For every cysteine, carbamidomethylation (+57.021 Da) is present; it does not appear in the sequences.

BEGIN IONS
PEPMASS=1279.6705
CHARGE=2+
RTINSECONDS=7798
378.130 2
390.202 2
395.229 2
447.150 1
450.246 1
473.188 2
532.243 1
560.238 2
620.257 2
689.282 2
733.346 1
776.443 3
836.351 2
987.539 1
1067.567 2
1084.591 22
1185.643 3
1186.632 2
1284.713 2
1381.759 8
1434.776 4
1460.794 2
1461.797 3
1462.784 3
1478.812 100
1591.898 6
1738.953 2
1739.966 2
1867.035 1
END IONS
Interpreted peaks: 378.130 -> internal FN(deam)D | 390.202 -> internal IEF | 395.229 -> internal PPVT | 450.246 -> y(4) | 473.188 -> internal N(deam)DIE | 560.238 -> b(5)-H2O | 776.443 -> y(7) | 987.539 -> y(9) | 1067.567 -> y(10)-NH3 | 1084.591 -> y(10) | 1185.643 -> y(11) | 1284.713 -> y(12) | 1381.759 -> y(13) | 1460.794 -> y(14)-H2O | 1461.797 -> y(14)-NH3 | 1478.812 -> y(14) | 1591.898 -> y(15) | 1738.953 -> y(16) | 1739.966 -> y(16) isotope
Candidate: ISFN(deam)DIEFLPPVTPPNNVIAFGR [0.80] or other [0.20]
Neutral mass: 2557.326 Da

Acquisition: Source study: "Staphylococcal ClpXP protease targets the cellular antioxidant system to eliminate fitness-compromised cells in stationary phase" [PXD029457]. Sample: Staphylococcus aureus. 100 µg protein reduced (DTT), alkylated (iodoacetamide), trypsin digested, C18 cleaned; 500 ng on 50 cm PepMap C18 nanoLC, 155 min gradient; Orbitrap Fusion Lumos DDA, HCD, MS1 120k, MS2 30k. Enzyme used for proteolysis: trypsin. Measured on Orbitrap Fusion Lumos.